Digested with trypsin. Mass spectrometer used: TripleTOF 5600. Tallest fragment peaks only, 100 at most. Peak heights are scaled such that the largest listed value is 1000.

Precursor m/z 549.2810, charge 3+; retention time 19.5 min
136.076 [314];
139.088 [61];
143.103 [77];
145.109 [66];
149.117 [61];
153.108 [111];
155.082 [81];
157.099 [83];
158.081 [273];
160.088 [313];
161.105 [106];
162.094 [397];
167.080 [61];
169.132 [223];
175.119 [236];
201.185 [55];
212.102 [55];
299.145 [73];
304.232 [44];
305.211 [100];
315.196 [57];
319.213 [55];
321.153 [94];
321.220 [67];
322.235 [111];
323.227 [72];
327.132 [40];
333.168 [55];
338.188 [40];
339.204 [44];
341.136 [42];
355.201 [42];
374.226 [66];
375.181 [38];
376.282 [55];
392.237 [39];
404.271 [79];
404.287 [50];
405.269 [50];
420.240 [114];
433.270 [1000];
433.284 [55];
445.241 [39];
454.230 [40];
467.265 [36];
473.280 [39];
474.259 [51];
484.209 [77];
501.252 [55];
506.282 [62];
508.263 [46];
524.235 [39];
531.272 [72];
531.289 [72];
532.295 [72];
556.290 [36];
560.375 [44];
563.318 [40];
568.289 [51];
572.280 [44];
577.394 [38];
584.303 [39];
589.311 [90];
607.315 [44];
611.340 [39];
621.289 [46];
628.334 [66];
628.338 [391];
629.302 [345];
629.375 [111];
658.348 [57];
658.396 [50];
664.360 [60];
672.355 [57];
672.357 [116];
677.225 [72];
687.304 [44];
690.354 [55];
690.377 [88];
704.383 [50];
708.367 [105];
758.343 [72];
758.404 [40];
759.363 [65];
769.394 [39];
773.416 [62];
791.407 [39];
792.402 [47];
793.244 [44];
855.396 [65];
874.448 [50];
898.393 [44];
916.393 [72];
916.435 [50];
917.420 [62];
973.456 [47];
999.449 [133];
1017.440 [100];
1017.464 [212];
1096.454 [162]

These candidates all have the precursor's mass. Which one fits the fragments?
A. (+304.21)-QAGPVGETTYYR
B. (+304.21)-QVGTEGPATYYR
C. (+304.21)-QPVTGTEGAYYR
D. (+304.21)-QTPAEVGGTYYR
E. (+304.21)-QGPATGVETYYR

It's C: (+304.21)-QPVTGTEGAYYR. b and y ions matched to peaks: 5 for A, 4 for B, 8 for C, 4 for D and 5 for E.

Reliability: secure, 99%
Marked peaks: 433.27 is b1 | 629.30 is y5 | 136.08 is Y immonium | 175.12 is y1 | 1017.46 is y9 | 999.45 is y9-H2O | 305.21 is whole tag | 321.15 is y2-NH3 | 758.34 is y6 | 501.25 is y3 | 405.27 is a1 | 572.28 is y4 | 898.39 is y8-H2O | 338.19 is y2